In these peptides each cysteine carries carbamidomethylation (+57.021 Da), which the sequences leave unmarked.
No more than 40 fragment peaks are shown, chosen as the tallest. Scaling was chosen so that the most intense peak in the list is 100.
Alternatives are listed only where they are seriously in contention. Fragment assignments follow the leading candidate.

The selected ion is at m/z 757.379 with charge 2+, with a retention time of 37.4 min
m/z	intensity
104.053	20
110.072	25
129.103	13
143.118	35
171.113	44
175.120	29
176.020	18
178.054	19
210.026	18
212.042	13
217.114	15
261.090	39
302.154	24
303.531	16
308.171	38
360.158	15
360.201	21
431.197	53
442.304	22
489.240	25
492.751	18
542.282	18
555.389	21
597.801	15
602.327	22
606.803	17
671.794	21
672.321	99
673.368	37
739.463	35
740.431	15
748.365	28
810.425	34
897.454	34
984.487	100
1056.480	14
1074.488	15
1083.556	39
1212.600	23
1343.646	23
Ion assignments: y1+ +R = 175.120; y3+ +QG = 360.201; y4+ +E = 489.240; y5+ +L = 602.327; y6+ +A = 673.368; y7+ +H = 810.425; y8+ +S = 897.454; y9+ +S = 984.487; y9++ = 492.751; y10+ +V = 1083.556; y10++ = 542.282; y11+ +E = 1212.600; y11++ = 606.803; y12+ +M = 1343.646; y12++ = 672.321; b2+ +AV = 171.113; b3+ +M = 302.154; b4+ +E = 431.197; y11-H2O++ = 597.801; a2+ = 143.118; p-H2O++ = 748.365; internal-ME = 261.090; internal-VME = 360.158; immonium M = 104.053; immonium H = 110.072
ID: AVMEVSSHALEQGR, secure, 99%
Molecular formula: C62H104N20O22S | Theoretical neutral mass: 1512.7355 Da | Matched intensity: 74% | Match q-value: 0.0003 | Source protein: UDP-N-acetylmuramoyl-L-alanyl-D-glutamate--2,6-diaminopimelate ligase (murE, A0ABT6TI97) | Order not shown by the fragments: A1-V2, Q12-G13

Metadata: The origin of the sample is Cohnella sp. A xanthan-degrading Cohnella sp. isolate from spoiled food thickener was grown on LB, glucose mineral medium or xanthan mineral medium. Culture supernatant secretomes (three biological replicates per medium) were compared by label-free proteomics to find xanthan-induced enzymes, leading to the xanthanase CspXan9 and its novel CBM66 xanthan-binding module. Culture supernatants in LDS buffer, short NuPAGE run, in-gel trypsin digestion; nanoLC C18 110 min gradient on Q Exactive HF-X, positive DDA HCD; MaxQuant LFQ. Sample conditions: strain: 56 VKM B-36720; genome: JAZDQE000000000; material: culture supernatant (secretome); extract: in-gel tryptic digest. The protease used was trypsin. For these spectra the fragmentation method was HCD.